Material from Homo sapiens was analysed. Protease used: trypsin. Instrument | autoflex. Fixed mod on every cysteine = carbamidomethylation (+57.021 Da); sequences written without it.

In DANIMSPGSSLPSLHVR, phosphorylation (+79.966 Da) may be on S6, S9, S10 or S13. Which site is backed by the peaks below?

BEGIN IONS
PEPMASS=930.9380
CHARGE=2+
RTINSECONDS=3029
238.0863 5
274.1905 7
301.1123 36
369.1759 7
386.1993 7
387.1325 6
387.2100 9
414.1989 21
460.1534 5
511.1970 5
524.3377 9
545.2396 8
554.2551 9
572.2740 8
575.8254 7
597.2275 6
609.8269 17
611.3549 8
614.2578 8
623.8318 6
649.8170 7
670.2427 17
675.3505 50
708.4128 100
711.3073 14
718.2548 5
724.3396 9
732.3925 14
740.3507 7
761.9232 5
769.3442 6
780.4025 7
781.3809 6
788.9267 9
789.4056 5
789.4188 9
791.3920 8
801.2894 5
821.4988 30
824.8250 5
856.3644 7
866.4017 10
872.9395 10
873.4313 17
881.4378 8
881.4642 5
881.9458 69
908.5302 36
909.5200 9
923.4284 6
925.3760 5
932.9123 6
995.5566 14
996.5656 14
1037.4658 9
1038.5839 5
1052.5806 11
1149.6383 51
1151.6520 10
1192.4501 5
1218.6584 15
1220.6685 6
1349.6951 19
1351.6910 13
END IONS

Modified at S6: DANIMS[+79.9663]PGSSLPSLHVR. There is a fit between y9+ at 995.5566, y10+ at 1052.5806 and y11+ at 1149.6383 and S6, and none between y9+ at 995.5566, y10+ at 1052.5806 and y11+ at 1149.6383 and S9. Looking at y8+ at 908.5302, y9+ at 995.5566 and y11+ at 1149.6383, the match is with S6, not with S10. Compatible with y6+ at 708.4128, y8+ at 908.5302 and y11+ at 1149.6383: S6. Not compatible: S13.

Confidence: very high, 99%
Peak annotations: 274.1905 [y2+]; 524.3377 [y4+]; 611.3549 [y5+]; 708.4128 [y6+]; 821.4988 [y7+]; 908.5302 [y8+]; 995.5566 [y9+]; 1052.5806 [y10+]; 1149.6383 [y11+]; 724.3396 [y13++]; 873.4313 [y16++]; 301.1123 [b3+]; 414.1989 [b4+]; 545.2396 [b5+]; 1218.6584 [y12-H3PO4+]; 609.8269 [y12-H3PO4++]; 649.8170 [y12-H2O++]; 1349.6951 [y13-H3PO4+]; 675.3505 [y13-H3PO4++]; 788.9267 [y15-H3PO4++]; 614.2578 [b6-H3PO4+]; 711.3073 [b7-H3PO4+]; 881.9458 [parent-H3PO4++]; 996.5656 [y9+ M+1]